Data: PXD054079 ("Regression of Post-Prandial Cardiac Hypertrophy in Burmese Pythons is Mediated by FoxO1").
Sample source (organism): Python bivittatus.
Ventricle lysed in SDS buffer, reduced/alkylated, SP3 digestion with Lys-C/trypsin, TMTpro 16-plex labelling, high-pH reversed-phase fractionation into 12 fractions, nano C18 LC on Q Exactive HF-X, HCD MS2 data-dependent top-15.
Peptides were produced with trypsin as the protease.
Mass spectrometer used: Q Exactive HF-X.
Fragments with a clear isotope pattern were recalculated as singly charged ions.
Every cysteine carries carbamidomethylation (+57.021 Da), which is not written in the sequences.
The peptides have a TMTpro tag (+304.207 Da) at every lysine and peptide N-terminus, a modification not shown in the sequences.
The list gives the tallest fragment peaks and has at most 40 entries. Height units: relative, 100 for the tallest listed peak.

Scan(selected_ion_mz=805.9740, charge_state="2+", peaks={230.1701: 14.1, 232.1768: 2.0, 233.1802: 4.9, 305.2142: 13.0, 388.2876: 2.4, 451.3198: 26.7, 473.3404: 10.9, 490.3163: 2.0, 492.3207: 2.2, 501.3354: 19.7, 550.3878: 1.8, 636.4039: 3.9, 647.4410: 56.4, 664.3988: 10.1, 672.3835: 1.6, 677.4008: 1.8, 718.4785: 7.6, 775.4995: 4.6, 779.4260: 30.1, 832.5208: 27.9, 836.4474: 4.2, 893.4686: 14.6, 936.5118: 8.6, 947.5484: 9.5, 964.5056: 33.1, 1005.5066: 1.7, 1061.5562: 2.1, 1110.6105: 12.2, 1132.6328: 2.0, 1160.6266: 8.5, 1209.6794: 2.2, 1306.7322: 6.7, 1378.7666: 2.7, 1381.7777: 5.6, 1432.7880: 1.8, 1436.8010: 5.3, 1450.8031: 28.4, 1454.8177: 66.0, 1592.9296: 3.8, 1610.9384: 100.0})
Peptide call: PVYDGGAPVK - near certain, 99%
Modified residues: only the fixed ones
Elemental formula: C62[13C]14H121N13[15N]4O20
Monoisotopic mass: 1609.9325 Da
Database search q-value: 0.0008
Measured neutral mass: 1609.933 Da
Stretches of unproven order: none
Annotated peaks:
305.2142: cleaved tag
451.3198: y1+
473.3404: a2+
501.3354: b2+
550.3878: y2+
636.4039: a3+
647.4410: y3+
664.3988: b3+
718.4785: y4+
775.4995: y5+
779.4260: b4+
832.5208: y6+
836.4474: b5+
893.4686: b6+
936.5118: a7+
947.5484: y7+
964.5056: b7+
1061.5562: b8+
1110.6105: y8+
1132.6328: a9+
1160.6266: b9+
1209.6794: y9+
1610.9384: precursor+